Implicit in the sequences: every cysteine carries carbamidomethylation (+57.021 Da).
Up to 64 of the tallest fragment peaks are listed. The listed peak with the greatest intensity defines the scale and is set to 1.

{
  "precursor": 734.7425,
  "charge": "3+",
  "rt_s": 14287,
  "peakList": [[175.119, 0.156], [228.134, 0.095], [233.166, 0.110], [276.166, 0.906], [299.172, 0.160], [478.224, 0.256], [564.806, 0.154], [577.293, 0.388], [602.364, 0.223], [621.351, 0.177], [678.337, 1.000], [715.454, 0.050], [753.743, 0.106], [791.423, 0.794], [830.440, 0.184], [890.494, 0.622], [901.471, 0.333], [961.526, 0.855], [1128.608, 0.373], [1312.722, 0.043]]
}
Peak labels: {"175.119": "y1", "228.134": "LN internal", "276.166": "y2", "299.172": "ALN internal", "478.224": "y4", "564.806": "b11++", "577.293": "y5", "621.351": "b12++", "678.337": "y6", "791.423": "y7", "830.440": "b8", "890.494": "y8", "901.471": "b9", "961.526": "y9", "1128.608": "b11", "1312.722": "b13"}
Candidate: AKADTPFVALNIAVLTVSDTR
Confidence in the match: almost certain
Modifications: none
Explained intensity: 93%
Bonds covered: 11 of 20
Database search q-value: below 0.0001
Protein: Molybdenum cofactor biosynthesis protein B (moaB-I, Q88L15)
Residues: 3-23
Species: Pseudomonas putida

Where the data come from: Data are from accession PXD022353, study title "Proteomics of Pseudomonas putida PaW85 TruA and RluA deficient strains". The sample analysed here came from Pseudomonas putida KT2440. Sample details: strain: PaW85 (KT2440 isogenic); material: whole cells; genotype: rluA deletion; medium: M9 glucose + casamino acids; time: mid-log phase. The proteins were cleaved with trypsin. Acquired on LTQ Orbitrap XL.